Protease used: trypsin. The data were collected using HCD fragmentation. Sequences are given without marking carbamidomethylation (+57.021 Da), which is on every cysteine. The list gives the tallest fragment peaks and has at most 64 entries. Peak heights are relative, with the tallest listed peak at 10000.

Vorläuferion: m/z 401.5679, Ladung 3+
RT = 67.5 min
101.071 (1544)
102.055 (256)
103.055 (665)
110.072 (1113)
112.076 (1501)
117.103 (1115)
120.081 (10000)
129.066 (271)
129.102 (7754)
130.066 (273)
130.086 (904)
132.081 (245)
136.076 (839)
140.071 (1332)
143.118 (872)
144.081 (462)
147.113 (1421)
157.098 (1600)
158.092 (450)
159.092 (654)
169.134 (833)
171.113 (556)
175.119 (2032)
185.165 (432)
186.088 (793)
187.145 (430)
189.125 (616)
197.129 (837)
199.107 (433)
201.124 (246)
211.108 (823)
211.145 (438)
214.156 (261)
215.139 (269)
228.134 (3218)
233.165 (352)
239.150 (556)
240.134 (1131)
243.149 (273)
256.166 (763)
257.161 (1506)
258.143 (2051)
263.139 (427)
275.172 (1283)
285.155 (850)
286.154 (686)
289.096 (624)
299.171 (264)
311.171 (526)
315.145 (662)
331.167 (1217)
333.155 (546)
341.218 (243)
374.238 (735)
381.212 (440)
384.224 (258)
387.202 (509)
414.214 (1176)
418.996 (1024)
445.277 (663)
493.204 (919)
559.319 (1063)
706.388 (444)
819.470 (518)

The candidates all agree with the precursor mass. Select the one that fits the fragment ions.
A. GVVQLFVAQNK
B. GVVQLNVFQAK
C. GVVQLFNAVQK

C, namely GVVQLFNAVQK. The matched b and y ions number 7 for A, 6 for B and 10 for C.

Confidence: very high
Matched peaks: 101.071 -> imm Q; 120.081 -> imm F; 129.102 -> a2; 130.086 -> y1-NH3; 143.118 -> internal AV-CO; 147.113 -> y1; 157.098 -> b2; 158.092 -> internal NA-CO; 171.113 -> internal AV; 186.088 -> internal NA; 228.134 -> internal VQ; 256.166 -> b3; 257.161 -> y2-H2O; 258.143 -> y2-NH3; 275.172 -> y2; 285.155 -> internal NAV; 299.171 -> internal AVQ; 333.155 -> internal FNA; 341.218 -> internal VQL; 374.238 -> y3; 384.224 -> b4; 445.277 -> y4; 559.319 -> y5; 706.388 -> y6; 819.470 -> y7